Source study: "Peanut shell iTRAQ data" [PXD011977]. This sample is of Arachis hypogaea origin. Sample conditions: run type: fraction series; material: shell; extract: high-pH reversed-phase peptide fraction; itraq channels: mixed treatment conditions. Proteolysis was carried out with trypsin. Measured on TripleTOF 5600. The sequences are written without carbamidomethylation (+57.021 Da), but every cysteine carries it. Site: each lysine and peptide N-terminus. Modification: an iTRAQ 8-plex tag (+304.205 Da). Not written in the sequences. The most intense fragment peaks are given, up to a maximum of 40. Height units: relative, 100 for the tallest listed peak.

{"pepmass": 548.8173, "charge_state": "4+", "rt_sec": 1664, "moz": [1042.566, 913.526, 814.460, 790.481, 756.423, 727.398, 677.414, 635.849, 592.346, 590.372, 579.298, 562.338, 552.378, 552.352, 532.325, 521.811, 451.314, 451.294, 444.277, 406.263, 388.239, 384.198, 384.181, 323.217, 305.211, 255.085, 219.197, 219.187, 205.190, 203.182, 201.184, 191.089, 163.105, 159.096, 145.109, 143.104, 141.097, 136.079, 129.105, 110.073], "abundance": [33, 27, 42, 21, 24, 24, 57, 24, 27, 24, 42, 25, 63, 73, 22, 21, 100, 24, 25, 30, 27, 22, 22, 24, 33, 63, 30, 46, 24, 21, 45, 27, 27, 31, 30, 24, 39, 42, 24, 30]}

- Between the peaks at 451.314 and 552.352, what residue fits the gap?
  The residue mass of threonine (T) is 101.048, which matches the gap of 101.038.

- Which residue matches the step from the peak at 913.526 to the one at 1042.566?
  Here the gap is 129.040, a match for glutamate (E) with its residue mass of 129.043.

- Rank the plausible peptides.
  - TALSHVEN[Deamidated]LITGVTK	95%

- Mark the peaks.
  y1 451.314
y2 552.352
b1 406.263
b3 590.372
b4 677.414
b5 814.460
b6 913.526
b7 1042.566
b8^2 579.298
b9^2 635.849
immonium H 110.073

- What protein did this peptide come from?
  Large ribosomal subunit protein uL6 alpha-beta domain-containing protein (Ahy_A07g032993, A0A444YAE6), residues 74 to 88 (shared; other genes: 2).

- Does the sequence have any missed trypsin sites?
  Count: 0.

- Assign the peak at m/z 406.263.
  You are looking at b1 at m/z 406.263, which corresponds to the first residue (T), charge 1+.